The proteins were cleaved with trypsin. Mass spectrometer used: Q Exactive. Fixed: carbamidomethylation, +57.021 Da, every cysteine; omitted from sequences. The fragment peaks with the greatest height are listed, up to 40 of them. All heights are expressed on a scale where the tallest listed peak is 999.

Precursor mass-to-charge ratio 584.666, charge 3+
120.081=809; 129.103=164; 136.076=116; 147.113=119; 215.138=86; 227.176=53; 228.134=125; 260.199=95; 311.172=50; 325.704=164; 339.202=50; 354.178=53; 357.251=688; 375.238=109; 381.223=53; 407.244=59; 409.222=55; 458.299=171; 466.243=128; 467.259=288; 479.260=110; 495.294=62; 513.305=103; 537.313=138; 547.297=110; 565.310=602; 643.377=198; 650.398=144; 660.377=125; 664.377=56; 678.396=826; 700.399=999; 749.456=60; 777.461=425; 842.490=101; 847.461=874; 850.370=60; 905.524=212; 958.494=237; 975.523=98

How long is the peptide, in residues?
The peptide is 17 residues long.

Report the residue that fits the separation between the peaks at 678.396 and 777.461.
Peak-to-peak difference 99.065; matches valine (V), residue mass 99.068.

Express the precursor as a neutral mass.
A neutral mass of 1750.976 Da follows from (m/z − 1.00728) × 3.

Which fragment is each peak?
{"F immonium": 120.081, "y1-H2O": 129.103, "y1": 147.113, "internal TL": 215.138, "internal VQ": 228.134, "y2": 260.199, "y3": 357.251, "a4": 381.223, "internal LHGV": 407.244, "b4": 409.222, "y4": 458.299, "b5": 466.243, "y9-H2O++": 479.260, "a6": 537.313, "b6-H2O": 547.297, "b6": 565.310, "y6": 643.377, "a7": 650.398, "b7-H2O": 660.377, "b7": 678.396, "y7": 700.399, "b8": 777.461, "y8": 847.461, "b9": 905.524, "y9-NH3": 958.494, "y9": 975.523}

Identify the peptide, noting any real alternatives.
GTLHGVIVQFGGQTPLK - high, 99%

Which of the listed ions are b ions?
b4, b5, b6, b7, b8 and b9.